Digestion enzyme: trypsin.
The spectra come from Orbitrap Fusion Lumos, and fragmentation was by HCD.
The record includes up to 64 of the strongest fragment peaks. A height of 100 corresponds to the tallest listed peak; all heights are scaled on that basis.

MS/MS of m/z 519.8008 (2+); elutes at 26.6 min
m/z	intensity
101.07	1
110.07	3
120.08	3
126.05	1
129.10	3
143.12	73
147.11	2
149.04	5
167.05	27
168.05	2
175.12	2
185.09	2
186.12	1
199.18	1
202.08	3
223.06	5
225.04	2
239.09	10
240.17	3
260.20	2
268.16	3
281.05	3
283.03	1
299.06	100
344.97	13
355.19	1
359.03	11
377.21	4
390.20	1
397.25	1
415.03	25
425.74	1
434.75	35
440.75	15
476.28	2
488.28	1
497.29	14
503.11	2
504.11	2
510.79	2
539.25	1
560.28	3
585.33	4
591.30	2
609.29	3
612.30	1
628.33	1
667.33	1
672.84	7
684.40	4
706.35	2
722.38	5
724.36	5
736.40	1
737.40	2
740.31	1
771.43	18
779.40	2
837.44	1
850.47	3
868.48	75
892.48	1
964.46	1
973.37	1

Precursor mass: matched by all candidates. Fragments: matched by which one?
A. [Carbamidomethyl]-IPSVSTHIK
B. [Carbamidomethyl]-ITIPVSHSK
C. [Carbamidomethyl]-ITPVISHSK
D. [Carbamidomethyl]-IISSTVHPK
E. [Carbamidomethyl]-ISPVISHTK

Candidate A: [Carbamidomethyl]-IPSVSTHIK.

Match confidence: fairly high
What each peak is:
y8: 868.48
a1: 143.12
y8(2+): 434.75
y7: 771.43
y7-18(2+): 377.21
y5: 585.33
y6: 684.40
y1-18: 129.10
b2: 268.16
y8-18: 850.47
a2: 240.17
internal-PSVSTH: 609.29
immonium H: 110.07
y1: 147.11
b7: 779.40
y2: 260.20
p-18(2+): 510.79
internal-PS: 185.09
y3: 397.25
y8-18(2+): 425.74
b7(2+): 390.20
b3: 355.19
b8: 892.48